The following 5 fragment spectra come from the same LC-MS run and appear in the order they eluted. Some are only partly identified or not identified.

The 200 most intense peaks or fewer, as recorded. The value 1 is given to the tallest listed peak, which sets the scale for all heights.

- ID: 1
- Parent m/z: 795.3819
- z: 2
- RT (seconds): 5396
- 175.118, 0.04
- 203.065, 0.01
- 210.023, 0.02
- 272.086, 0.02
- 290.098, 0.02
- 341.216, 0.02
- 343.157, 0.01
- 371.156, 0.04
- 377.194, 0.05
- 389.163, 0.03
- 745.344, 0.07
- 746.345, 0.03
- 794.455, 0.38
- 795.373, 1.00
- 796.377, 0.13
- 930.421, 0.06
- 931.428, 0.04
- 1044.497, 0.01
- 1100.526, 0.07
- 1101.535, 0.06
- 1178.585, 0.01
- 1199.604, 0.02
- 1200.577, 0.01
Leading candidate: SDSVVGLGQPETEGGR as its M+2 isotope (fairly high)
Calculated monoisotopic mass: 1586.7536 Da
Interpreted peaks: 175.118 [y1], 203.065 [b2], 272.086 [b3-H2O], 290.098 [b3], 371.156 [b4-H2O], 389.163 [b4], 745.344 [y7], 746.345 [y7 M+1], 930.421 [y9], 931.428 [y9 M+1], 1100.526 [y11], 1101.535 [y11 M+1], 1199.604 [y12]

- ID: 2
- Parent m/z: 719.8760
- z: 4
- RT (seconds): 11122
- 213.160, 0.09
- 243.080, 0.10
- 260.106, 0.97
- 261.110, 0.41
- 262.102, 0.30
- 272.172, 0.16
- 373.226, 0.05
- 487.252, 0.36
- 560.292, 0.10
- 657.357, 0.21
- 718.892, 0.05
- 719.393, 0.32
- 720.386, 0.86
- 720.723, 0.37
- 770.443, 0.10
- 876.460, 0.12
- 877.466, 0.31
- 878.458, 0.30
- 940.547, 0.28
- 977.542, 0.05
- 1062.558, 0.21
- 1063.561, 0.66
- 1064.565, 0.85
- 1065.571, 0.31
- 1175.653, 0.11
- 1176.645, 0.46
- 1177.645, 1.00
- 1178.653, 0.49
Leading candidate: VLRYDTRGHGASLVTEGPYSIEQLGR as its M+2 isotope (low)
Interpreted peaks: 213.160 [b2], 560.292 [y10 2+], 878.458 [b16 2+], 1062.558 [y9], 1063.561 [y9 M+1], 1064.565 [y9 M+2], 1065.571 [y9 M+3]

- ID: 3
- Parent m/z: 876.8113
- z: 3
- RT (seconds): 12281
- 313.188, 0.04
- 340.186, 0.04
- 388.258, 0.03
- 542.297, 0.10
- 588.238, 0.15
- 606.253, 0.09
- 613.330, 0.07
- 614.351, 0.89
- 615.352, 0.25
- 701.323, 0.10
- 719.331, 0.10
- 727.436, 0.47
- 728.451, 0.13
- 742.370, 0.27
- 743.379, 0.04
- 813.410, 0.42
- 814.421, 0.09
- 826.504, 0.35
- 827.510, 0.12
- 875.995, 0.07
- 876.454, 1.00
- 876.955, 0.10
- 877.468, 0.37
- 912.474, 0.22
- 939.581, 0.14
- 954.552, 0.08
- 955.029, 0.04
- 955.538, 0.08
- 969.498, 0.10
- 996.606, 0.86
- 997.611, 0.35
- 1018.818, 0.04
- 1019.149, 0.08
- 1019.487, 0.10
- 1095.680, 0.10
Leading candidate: SATQSMIPSKTGAAEAVGLVLPELAGK as its M+2 isotope (fairly high)
Calculated monoisotopic mass: 2625.4048 Da
Interpreted peaks: 313.188 [int. PSK], 340.186 [int. LPE], 388.258 [y4], 542.297 [int. PSKTGA], 588.238 [b6-H2O], 606.253 [b6], 614.351 [y6], 615.352 [y6 M+1], 701.323 [b7-H2O], 719.331 [b7], 727.436 [y7], 826.504 [y8], 827.510 [y8 M+1], 939.581 [y9], 954.552 [y20 2+], 996.606 [y10], 997.611 [y10 M+1], 1095.680 [y11]

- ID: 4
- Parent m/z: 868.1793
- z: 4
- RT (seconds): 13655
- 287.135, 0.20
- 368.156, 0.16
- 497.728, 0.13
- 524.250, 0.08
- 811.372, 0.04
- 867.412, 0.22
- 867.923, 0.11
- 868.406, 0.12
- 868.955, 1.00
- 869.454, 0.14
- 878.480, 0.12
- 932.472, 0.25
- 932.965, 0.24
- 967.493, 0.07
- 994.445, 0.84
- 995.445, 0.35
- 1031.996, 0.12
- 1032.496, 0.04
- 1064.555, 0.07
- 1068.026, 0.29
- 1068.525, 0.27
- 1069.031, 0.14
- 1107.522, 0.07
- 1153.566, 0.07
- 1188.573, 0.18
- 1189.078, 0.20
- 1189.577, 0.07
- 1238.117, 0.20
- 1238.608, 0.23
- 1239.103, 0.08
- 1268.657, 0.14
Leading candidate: GTWLNNIISKHPDTTNAVDGVQLPNWDGFMK as its M+1 isotope (low)
Interpreted peaks: 287.135 [int. TNA], 497.728 [y8 2+], 932.472 [b17 2+], 994.445 [y8], 995.445 [y8 M+1], 1068.026 [b20 2+], 1068.525 [b20 2+ M+1], 1069.031 [b20 2+ M+2], 1107.522 [y9], 1238.117 [b23 2+]

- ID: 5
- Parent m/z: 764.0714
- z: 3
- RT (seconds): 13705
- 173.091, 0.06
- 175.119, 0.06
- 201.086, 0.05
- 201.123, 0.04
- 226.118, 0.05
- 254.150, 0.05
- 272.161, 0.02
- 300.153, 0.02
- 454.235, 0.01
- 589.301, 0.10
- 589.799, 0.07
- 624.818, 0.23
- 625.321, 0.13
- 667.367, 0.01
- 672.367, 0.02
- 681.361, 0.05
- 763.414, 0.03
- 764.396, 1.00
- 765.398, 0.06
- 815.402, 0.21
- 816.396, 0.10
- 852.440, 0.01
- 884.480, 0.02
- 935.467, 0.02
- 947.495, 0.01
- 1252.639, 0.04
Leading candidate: GLENLDRHIEALIPEDWLR as its M+1 isotope (very low); else GLENLDRHLEALIPEDWLR as its M+1 isotope (very low); else GLENLDRHIEALIPDEWLR as its M+1 isotope (very low)
Interpreted peaks (first sequence): 173.091 [int. EA-CO], 175.119 [y1], 201.086 [int. EA], 272.161 [a3], 300.153 [b3], 589.301 [y4], 624.818 [b11 2+], 625.321 [b11 2+ M+1], 681.361 [b12 2+], 815.402 [y6], 935.467 [b8]

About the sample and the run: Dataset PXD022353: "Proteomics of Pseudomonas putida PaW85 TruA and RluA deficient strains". The sample was taken from Pseudomonas putida KT2440. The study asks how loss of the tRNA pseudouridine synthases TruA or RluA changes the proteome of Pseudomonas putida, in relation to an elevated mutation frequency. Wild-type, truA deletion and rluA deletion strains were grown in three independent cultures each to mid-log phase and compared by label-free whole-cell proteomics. Recorded for this sample: strain: PaW85 (KT2440 isogenic); material: whole cells; genotype: truA deletion; medium: M9 glucose + casamino acids; time: mid-log phase. Digest: trypsin. Instrument: LTQ Orbitrap XL.